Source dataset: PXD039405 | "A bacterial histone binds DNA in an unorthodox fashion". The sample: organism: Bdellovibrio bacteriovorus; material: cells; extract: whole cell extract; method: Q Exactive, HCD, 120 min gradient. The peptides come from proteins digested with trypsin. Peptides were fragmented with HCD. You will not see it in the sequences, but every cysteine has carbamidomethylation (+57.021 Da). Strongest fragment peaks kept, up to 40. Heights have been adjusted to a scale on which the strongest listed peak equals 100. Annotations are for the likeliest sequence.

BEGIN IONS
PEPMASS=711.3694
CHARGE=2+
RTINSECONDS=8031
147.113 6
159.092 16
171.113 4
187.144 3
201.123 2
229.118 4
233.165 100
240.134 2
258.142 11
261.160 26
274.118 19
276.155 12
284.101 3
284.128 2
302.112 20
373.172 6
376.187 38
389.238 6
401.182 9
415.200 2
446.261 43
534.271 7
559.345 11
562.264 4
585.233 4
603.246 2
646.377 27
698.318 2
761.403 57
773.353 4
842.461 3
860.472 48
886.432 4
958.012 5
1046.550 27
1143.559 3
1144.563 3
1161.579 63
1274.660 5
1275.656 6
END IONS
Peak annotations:
| m/z | ion |
|---|---|
| 147.113 | y1 +K |
| 276.155 | y2 +E |
| 389.238 | y3 +L |
| 446.261 | y4 +G |
| 559.345 | y5 +I |
| 646.377 | y6 +S |
| 761.403 | y7 +D |
| 860.472 | y8 +V |
| 1046.550 | y9 +W |
| 1161.579 | y10 +D |
| 1274.660 | y11 +L |
| 261.160 | b2 +FL |
| 376.187 | b3 +D |
| 562.264 | b4 +W |
| 258.142 | y2-18 |
| 842.461 | y8-18 |
| 1143.559 | y10-18 |
| 233.165 | a2 |
| 534.271 | a4 |
| 171.113 | internal-IG |
| 201.123 | internal-SI |
| 229.118 | internal-LD |
| 274.118 | internal-DW-28 |
| 302.112 | internal-DW |
| 373.172 | internal-DSIG |
| 401.182 | internal-DWV |
| 415.200 | internal-LDW |
| 159.092 | Imm-W |
| 1144.563 | y10-18 13C |
| 1275.656 | y11 13C |
Peptide candidates:
#1 FLDWVDSIGLEK: 99%
Modified residues: none
Intensity explained: 95%
Backbone bonds with an ion: 11 of 11
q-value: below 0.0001
Residues the ladder does not order: none